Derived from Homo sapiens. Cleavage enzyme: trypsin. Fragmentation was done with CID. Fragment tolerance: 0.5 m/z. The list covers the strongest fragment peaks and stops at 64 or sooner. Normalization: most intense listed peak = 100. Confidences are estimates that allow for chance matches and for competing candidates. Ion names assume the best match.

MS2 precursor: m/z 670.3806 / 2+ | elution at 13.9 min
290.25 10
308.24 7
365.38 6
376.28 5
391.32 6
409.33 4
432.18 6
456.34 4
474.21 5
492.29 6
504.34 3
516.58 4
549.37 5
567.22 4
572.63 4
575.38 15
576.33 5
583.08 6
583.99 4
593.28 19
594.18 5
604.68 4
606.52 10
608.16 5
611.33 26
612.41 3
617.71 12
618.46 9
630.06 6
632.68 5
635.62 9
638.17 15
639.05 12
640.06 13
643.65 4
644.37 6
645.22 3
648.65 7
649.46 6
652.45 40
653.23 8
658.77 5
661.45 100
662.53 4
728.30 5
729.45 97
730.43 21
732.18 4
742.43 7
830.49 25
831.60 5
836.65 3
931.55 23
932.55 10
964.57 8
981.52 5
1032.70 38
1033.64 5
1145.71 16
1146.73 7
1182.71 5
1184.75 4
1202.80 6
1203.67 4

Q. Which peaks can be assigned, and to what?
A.
- y1, 376.28
- y2, 504.34
- y4, 729.45
- y5, 830.49
- y6, 931.55
- y7, 1032.70
- y8, 1145.71
- y9, 1202.80
- b3, 308.24
- b4, 409.33
- b6, 611.33
- b9, 964.57
- y9-H2O, 1184.75
- b3-H2O, 290.25
- b4-H2O, 391.32
- b5-H2O, 492.29
- b6-H2O, 593.28
- precursor-H2O++, 661.45
- b6-H2O isotope, 594.18
- b6 isotope, 612.41
- y4 isotope, 730.43
- y5 isotope, 831.60
- y6 isotope, 932.55
- y7 isotope, 1033.64
- y8 isotope, 1146.73
- y9 isotope, 1203.67

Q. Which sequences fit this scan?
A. HGLTTTPQQK(tmt) [99%]